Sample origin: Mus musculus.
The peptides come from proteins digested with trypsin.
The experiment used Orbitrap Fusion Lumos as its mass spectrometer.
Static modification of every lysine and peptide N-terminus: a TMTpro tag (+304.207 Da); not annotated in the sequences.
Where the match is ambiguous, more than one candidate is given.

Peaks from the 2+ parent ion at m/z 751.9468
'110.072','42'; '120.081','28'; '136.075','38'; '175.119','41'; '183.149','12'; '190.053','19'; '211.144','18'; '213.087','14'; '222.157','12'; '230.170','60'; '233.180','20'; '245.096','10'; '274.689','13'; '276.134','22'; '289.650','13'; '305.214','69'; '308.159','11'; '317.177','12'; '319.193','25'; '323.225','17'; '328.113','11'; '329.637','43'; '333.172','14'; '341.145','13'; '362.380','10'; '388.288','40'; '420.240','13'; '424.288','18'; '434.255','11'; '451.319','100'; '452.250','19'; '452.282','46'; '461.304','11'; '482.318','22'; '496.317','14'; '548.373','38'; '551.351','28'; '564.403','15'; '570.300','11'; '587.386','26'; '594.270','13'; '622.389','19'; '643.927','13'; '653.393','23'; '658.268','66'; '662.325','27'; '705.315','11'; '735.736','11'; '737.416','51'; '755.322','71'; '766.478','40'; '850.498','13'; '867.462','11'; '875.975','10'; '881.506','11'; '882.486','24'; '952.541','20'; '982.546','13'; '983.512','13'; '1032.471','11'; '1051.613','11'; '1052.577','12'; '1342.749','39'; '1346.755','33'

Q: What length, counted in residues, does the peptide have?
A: Residues: 7.

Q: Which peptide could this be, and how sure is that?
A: FVADLW(+15.99)K - high

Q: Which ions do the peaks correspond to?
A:
451.319: y1
653.393: y2
766.478: y3
881.506: y4
952.541: y5
1051.613: y6
452.282: b1
551.351: b2
622.389: b3
737.416: b4
850.498: b5
1052.577: b6
424.288: a1
120.081: imm F
305.214: whole tag

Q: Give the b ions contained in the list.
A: b1, b2, b3, b4, b5 and b6.